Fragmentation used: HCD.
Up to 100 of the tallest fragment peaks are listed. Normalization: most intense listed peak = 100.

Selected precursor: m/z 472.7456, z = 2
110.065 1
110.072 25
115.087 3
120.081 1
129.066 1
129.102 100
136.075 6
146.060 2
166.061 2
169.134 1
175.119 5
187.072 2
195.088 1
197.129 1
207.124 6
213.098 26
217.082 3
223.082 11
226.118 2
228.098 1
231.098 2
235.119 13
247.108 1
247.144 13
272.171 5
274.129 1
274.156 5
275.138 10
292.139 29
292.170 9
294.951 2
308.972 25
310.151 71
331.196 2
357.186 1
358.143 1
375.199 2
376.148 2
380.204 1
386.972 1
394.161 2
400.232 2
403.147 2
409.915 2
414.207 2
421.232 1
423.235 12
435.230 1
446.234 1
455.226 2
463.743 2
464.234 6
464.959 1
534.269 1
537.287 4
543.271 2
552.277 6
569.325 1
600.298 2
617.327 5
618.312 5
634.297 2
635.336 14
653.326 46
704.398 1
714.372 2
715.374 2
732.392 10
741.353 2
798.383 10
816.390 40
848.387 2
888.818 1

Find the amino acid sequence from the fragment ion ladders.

With m/z 472.7456 and charge 2+, the precursor has a neutral mass of 943.477 Da.

The y ions, taken from the C-terminus, build up from water plus a proton (19.018):
y2 213.098: +194.080 = a gap that could be G + H
y3 310.151: +97.053 = P
y4 423.235: +113.084 = L/I
y5 552.277: +129.042 = E
y6 653.326: +101.049 = T
y7 816.390: +163.064 = Y
Interval from the last y ion to the full peptide (MH+): 128.09 = K

From the N-terminus, the b series, with one proton (1.007) as its origin:
b? 635.336: +634.329 = a gap, left open
b? 732.392: +97.056 = P
From the last b ion to the whole peptide (MH+, less water): 194.08 = a gap that could be G + H

These steps get as far as KYTELP[194.080 Da], leaving the gaps open. Leu and Ile weigh the same, so both are written L.

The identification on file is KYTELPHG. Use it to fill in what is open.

- HG: calculated 194.080, observed 194.080
Peptide mass: 943.476 Da (calculated).

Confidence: 99%
Ion assignments:
y3: 310.151
y6: 653.326
y7: 816.390
y3-H2O: 292.139
y2: 213.098
Imm-H: 110.072
b5: 635.336
int PH: 235.119
y4: 423.235
y7-H2O: 798.383
b6: 732.392
b2-NH3: 275.138
y5: 552.277
precursor-NH3++: 464.234
int PH-CO: 207.124
Imm-Y: 136.075
b5-H2O: 617.327
b5-NH3: 618.312
b2-H2O: 274.156
precursor-H2O++: 463.743
int YTE: 394.161
int TE: 231.098
b3-H2O: 375.199
int YTE-H2O: 376.148
y5-H2O: 534.269
a6: 704.398
b7++: 435.230
y2-H2O: 195.088